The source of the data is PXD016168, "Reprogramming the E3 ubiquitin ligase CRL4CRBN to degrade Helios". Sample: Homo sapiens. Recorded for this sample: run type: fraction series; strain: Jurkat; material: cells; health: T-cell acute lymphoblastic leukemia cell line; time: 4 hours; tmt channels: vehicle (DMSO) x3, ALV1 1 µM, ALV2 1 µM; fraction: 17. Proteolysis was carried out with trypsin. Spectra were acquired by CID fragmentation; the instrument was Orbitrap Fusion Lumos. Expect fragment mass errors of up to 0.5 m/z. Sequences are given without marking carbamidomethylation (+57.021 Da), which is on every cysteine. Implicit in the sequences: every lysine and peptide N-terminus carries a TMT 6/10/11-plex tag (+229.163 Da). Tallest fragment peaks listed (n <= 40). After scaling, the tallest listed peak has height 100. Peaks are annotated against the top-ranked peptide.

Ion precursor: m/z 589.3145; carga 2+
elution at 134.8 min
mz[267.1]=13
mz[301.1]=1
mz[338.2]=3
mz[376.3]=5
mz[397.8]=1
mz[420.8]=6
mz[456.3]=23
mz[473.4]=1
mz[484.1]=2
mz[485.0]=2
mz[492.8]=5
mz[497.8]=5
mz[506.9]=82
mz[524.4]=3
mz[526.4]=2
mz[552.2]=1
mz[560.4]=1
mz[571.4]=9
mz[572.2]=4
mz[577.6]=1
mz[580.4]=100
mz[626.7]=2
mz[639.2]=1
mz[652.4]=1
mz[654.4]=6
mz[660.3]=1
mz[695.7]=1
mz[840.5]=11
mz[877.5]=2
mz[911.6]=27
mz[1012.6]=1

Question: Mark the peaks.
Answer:
y2 267.1
y3 338.2
y4 524.4
b4 654.4
b5 840.5
b6 911.6
b7 1012.6
precursor-H2O++ 580.4

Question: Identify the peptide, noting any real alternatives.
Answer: APQQWATF [99%]

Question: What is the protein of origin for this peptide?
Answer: Large ribosomal subunit protein uL13m (MRPL13, Q9BYD1), residues 7 to 14.

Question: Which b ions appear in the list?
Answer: b4, b5, b6 and b7.

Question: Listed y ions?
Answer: y2, y3 and y4.

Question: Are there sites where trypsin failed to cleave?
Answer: There are none.